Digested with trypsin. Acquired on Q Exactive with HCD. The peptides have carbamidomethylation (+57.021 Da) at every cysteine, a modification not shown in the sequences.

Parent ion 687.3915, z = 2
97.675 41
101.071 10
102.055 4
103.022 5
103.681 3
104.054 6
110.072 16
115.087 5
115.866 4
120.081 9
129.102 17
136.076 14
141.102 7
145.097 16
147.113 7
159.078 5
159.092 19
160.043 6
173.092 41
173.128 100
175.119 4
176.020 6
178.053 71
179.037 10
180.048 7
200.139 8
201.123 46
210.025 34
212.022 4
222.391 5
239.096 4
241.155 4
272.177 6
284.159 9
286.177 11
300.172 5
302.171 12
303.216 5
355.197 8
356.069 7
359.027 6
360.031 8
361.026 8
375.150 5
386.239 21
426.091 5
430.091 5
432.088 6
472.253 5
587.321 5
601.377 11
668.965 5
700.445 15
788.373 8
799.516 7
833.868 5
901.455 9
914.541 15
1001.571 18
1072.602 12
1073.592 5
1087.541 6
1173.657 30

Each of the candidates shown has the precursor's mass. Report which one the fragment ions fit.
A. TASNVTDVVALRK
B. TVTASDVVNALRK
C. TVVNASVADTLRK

Selected: B, TVTASDVVNALRK.

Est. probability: 99%
Fragment annotation:
129.102  y1-H2O
147.113  y1
173.128  a2
201.123  b2
284.159  b3-H2O
302.171  b3
303.216  y2
355.197  b4-H2O
375.150  internal TASD
601.377  y5
700.445  y6
799.516  y7
914.541  y8
1001.571  y9
1072.602  y10
1173.657  y11